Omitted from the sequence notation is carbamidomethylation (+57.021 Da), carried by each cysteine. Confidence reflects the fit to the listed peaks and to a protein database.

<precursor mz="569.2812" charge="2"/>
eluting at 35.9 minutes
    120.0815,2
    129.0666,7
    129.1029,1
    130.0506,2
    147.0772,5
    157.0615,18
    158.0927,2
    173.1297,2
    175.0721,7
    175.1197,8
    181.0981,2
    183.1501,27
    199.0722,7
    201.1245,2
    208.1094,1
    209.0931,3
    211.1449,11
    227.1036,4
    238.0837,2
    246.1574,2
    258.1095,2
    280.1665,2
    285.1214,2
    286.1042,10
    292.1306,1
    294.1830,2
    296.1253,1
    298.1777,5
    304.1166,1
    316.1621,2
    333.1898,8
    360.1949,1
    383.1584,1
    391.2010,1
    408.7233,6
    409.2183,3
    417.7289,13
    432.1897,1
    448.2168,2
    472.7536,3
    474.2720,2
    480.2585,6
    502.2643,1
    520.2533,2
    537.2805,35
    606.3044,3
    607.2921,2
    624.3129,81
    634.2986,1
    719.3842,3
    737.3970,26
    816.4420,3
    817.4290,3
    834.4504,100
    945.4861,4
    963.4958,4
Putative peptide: SSQ(deam)PLSGFSAR
Probability: 99%
Competing matches: none found
Intensity explained: 91%
Measured neutral mass: 1136.548 Da
Fragment ions: [(120.0815, "imm F"), (147.0772, "a2"), (157.0615, "b2-H2O"), (158.0927, "y1-NH3"), (173.1297, "int. LS-CO"), (175.0721, "b2"), (175.1197, "y1"), (183.1501, "int. PL-CO"), (201.1245, "int. LS"), (211.1449, "int. PL"), (227.1036, "int. Q(deam)P"), (246.1574, "y2"), (280.1665, "int. PLS-H2O"), (286.1042, "b3-H2O"), (292.1306, "int. SGF"), (298.1777, "int. PLS"), (304.1166, "b3"), (316.1621, "y3-NH3"), (333.1898, "y3"), (360.1949, "y7-H2O(2+)"), (383.1584, "b4-H2O"), (408.7233, "y8-H2O(2+)"), (409.2183, "y8-NH3(2+)"), (417.7289, "y8(2+)"), (480.2585, "y4"), (502.2643, "int. PLSGF"), (520.2533, "y5-NH3"), (537.2805, "y5"), (606.3044, "y6-H2O"), (607.2921, "y6-NH3"), (624.3129, "y6"), (719.3842, "y7-H2O"), (737.3970, "y7"), (816.4420, "y8-H2O"), (817.4290, "y8-NH3"), (834.4504, "y8"), (945.4861, "y9-H2O"), (963.4958, "y9")]

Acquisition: Taxon: Homo sapiens. The sample was digested using trypsin. For these spectra the fragmentation method was HCD.